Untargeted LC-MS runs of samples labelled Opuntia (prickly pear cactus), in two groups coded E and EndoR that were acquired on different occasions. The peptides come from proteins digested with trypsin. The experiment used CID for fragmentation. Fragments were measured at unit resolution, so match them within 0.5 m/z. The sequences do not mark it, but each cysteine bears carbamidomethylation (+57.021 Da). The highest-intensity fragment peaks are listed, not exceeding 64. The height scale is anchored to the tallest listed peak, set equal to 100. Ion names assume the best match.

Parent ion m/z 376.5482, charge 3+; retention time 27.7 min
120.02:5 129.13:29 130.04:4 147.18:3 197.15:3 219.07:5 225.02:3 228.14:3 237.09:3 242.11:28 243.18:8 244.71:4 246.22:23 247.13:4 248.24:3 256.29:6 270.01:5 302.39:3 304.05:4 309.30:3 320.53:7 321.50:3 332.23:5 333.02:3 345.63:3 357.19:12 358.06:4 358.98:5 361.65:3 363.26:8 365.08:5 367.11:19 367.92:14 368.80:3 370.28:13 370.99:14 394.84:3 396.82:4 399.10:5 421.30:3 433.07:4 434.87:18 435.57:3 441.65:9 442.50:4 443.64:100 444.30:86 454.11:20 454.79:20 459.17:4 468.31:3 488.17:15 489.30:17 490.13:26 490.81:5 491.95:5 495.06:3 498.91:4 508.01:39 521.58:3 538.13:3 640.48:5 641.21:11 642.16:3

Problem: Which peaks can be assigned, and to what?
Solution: 147.18 -> y1+ | 246.22 -> y2+ | 488.17 -> y4+ | 367.11 -> y6++ | 443.64 -> y8++ | 508.01 -> y9++ | 242.11 -> b2+ | 441.65 -> b8++ | 129.13 -> y1-H2O+ | 357.19 -> y3-H2O+ | 434.87 -> y8-H2O++ | 358.06 -> y3-H2O+ isotope

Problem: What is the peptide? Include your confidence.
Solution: LKPGDELEVK 0.99

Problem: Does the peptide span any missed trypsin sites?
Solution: The peptide contains none.

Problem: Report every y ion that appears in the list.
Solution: y1, y2, y4, y6, y8 and y9.

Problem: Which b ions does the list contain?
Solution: b2 and b8.